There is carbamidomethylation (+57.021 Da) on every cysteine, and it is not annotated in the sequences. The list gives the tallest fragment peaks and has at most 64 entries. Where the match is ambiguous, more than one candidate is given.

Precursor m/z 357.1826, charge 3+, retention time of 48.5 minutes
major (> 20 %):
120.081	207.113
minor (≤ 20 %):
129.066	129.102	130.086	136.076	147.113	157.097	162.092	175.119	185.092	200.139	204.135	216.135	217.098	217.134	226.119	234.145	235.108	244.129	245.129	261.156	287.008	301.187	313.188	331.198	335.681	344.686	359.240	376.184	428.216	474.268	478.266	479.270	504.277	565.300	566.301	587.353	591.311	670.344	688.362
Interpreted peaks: 147.113 is y1 +K; 261.156 is y2 +N; 376.184 is y3 +D; 504.277 is y4 +K; 591.311 is y5 +S; 688.362 is y6 +P; 344.686 is y6++; 235.108 is b2 +FS; 129.102 is y1-H2O; 130.086 is y1-NH3; 244.129 is y2-NH3; 335.681 is y6-H2O++; 217.098 is b2-H2O; 207.113 is a2; 157.097 is int. PS-CO; 185.092 is int. PS; 216.135 is int. SK; 217.134 is int. FP-CO; 245.129 is int. FP; 313.188 is int. PSK; 428.216 is int. PSKD; 120.081 is F immonium
First choice: FSFPSKDNK
ID confidence: almost certain, 99%
Could also be: none
Modifications: none | Elemental formula: C49H72N12O15 | Theoretical neutral mass: 1068.5240 Da | Error: +1.8 ppm | Share of listed intensity explained: 75% | Cleavages seen: 7 of 8 | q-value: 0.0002 | Neutral mass: 1068.526 Da

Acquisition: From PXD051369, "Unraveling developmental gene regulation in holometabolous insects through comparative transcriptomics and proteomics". The sample was obtained from Bombyx mori. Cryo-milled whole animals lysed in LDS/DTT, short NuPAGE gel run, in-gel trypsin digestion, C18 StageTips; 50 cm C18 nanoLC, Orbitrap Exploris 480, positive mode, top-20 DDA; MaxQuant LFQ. The sample: material: whole animal; time: egg, freshly laid (white); stage: egg. The digest was prepared with trypsin. The mass spectrometer used was Orbitrap Exploris 480, with HCD as the fragmentation method.